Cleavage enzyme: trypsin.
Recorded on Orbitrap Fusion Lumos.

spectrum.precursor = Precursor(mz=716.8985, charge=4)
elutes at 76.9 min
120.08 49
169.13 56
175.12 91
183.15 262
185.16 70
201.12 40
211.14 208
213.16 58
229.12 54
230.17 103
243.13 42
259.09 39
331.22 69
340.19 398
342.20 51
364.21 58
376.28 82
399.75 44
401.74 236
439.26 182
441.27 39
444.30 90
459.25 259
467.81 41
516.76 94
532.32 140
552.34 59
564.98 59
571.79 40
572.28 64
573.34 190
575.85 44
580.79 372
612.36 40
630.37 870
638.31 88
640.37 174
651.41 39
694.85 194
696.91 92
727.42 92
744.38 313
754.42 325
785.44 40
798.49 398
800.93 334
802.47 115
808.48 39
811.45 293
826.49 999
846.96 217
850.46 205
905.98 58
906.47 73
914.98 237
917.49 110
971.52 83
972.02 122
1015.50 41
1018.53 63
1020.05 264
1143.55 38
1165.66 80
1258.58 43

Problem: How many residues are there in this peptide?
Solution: 23 residues long.

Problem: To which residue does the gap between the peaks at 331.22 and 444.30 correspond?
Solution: A difference of 113.08 is observed; it matches leucine or isoleucine (L/I), residue mass 113.08.

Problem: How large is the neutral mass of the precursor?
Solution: The neutral mass is 2863.565 Da, from (m/z − 1.00728) × 4.

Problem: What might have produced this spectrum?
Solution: [TMT6plex]-TLEGPVPLEVIVIDQN[Deamidated]DNRPIFR
Estimated confidence: 0.99
Also possible: n/a

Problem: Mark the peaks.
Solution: 120.08: imm. F, 175.12: y1+, 183.15: internal PL-CO, 185.16: internal VI-CO, 201.12: internal EV-CO, 211.14: internal PL, 213.16: internal VI, 229.12: internal EV, 230.17: tag ion, 243.13: internal LE, 331.22: b1+, 340.19: internal PLE, 342.20: internal LEV, 401.74: y6++, 439.26: internal VPLE, 441.27: internal EVIV, 444.30: b2+, 459.25: y7++, 516.76: y8++, 532.32: y4+, 552.34: internal PLEVI, 571.79: y9-H2O++, 572.28: y9-NH3++, 573.34: b3+, 580.79: y9++, 612.36: b4-H2O+, 630.37: b4+, 638.31: y10++, 651.41: internal PLEVIV, 694.85: y11++, 727.42: b5+, 744.38: y12++, 785.44: y6-NH3+, 798.49: a6+, 800.93: y13++, 802.47: y6+, 808.48: b6-H2O+, 826.49: b6+, 850.46: y14++, 905.98: y15-H2O++, 906.47: y15-NH3++, 914.98: y15++, 917.49: y7+, 971.52: y16++, 972.02: y16++ 13C, 1015.50: y8-NH3+, 1020.05: y17++, 1143.55: y9-NH3+, 1165.66: b9+, 1258.58: y10-NH3+

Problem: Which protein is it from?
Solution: Cadherin-13 (Cdh13, Q9WTR5), residues 224 to 246; number of other genes with the same peptide: 2.